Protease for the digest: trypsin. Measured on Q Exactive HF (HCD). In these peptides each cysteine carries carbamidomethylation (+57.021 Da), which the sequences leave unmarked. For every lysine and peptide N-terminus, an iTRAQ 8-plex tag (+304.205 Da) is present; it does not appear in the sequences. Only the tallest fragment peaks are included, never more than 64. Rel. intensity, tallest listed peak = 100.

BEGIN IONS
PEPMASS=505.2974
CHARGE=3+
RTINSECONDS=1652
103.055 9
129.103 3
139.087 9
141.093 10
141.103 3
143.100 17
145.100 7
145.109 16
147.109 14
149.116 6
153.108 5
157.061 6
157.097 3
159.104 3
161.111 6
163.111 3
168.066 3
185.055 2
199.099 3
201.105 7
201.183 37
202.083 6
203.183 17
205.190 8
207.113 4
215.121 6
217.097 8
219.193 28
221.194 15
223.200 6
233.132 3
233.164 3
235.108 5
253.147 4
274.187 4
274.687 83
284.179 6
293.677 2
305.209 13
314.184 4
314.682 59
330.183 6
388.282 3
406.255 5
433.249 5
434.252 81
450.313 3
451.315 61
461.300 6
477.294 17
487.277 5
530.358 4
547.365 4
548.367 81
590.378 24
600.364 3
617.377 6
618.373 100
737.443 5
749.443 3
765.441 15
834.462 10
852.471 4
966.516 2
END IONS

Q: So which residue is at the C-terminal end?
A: K, that is, lysine.

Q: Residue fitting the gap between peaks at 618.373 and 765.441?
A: Between the peaks lies a gap of 147.068, matching phenylalanine (F), for which the residue mass is 147.068.

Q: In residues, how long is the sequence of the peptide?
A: Peptide length = 8 residues.

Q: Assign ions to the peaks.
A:
y1 +K: 451.315
y2 +P: 548.367
y2²⁺: 274.687
y4 +SN: 749.443
b1 +E: 434.252
b3 +AL: 618.373
b4 +F: 765.441
b5 +S: 852.471
b6 +N: 966.516
y2-H2O: 530.358
b2-H2O: 487.277
b3-H2O: 600.364
b5-H2O: 834.462
a1: 406.255
a2: 477.294
a3: 590.378
a4: 737.443
internal FS-CO: 207.113
internal FS-H2O: 217.097
internal FS: 235.108
whole tag: 305.209

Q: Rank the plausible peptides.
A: EALFSNPK
ID confidence: 0.99

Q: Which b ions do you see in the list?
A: b1, b3, b4, b5 and b6.

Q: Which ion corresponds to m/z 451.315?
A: Identity of m/z 451.315: y1 - the last residue (K), charge 1+.